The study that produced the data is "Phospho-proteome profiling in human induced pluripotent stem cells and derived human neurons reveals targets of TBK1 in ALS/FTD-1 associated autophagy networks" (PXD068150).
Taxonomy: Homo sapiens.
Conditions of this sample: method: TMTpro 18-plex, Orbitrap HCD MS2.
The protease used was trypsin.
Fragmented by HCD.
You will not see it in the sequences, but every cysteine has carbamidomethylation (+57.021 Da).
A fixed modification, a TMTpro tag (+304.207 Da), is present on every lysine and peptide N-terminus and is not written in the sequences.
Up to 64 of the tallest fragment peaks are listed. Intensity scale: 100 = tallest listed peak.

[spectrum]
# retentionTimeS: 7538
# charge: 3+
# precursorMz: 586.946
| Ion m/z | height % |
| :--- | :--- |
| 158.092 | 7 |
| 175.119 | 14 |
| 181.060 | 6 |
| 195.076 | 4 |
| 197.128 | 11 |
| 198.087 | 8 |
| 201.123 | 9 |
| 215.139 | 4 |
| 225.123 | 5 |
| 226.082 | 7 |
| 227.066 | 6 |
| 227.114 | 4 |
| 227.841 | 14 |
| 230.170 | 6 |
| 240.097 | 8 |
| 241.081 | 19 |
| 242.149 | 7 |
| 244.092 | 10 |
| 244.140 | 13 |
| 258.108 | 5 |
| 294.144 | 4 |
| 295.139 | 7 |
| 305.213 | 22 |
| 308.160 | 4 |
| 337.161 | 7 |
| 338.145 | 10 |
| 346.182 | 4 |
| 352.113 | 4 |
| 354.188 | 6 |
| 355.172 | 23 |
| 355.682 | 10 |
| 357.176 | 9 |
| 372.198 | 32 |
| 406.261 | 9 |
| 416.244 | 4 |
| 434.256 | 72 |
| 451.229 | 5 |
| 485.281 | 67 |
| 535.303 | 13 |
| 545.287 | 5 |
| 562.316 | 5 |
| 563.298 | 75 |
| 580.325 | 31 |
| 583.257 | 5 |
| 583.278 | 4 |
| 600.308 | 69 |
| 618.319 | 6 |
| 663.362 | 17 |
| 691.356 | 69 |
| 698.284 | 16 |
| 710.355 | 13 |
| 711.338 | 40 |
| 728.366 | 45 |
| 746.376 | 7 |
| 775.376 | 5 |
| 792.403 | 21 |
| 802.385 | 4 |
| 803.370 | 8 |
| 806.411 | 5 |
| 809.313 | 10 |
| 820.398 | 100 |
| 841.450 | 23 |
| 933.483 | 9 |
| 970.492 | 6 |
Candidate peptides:
#1 EEQELQDIQS[Phospho]R [almost certain]
Theoretical neutral mass: 1757.8158 Da; Share of listed intensity explained: 72%; Protein: Isoform 4 of Neuronal membrane glycoprotein M6-b (GPM6B, Q13491-4); Neutral mass: 1757.816 Da
What each peak is: y1 175.119; y4 583.257; y5 698.284; b1 434.256; b2 563.298; b3 691.356; b4 820.398; b5 933.483; y1-17 158.092; y2-98 244.140; y3-98 372.198; y4-98 485.281; y5-98 600.308; y6-98 728.366; y6-17 809.313; y7-98 841.450; y8-98 970.492; b2-18 545.287; b4-18 802.385; b4-17 803.370; a1 406.261; a2 535.303; a3 663.362; a4 792.403; internal EQ-18 240.097; internal LQ 242.149; internal QD 244.092; internal EQ 258.108; internal LQD 357.176; cleaved tag 305.213